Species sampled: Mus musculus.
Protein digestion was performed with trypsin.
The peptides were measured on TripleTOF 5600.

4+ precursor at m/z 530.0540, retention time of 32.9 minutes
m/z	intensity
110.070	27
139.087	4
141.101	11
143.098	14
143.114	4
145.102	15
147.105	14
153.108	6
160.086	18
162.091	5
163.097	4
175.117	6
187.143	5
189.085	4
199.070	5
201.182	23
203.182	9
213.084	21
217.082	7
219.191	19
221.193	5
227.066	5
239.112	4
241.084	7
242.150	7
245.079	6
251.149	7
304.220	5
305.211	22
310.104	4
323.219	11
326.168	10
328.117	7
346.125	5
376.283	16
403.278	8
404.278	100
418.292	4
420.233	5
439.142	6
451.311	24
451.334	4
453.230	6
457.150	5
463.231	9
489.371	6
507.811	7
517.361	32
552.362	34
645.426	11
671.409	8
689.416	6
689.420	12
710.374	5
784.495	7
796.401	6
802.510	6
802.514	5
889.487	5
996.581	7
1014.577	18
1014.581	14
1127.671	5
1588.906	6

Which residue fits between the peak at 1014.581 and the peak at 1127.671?
The two peaks differ by 113.090; this matches leucine or isoleucine (L/I), residue mass 113.084.

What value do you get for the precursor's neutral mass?
Using (m/z − 1.00728) × 4, the mass is 2116.187 Da.

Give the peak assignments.
mz,ion
451.311,y1 +K[iTRAQ8plex]
552.362,y2 +T
689.420,y3 +H
802.510,y4 +L
1014.581,y6 +PD
1127.671,y7 +L
404.278,b1 +[iTRAQ8plex]-V
517.361,b2 +L
645.426,b3 +Q
889.487,b5 +ED
671.409,y3-H2O
784.495,y4-H2O
376.283,a1
489.371,a2
189.085,int. DT-CO
199.070,int. DT-H2O
213.084,int. PD
217.082,int. DT
239.112,int. HT
242.150,int. LQ
251.149,int. LH
326.168,int. LPD
346.125,int. EDT
110.070,Imm-H
305.211,tag ion

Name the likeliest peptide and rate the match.
[iTRAQ8plex]-VLQEDTLPDLHTK[iTRAQ8plex]
ID confidence: near certain, 99%

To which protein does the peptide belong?
Basigin (Bsg, P18572), residues 177 to 189.

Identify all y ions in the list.
y1, y2, y3, y4, y6 and y7.

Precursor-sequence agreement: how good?
That is an error of -5.7 ppm, since the calculated m/z is 530.0570.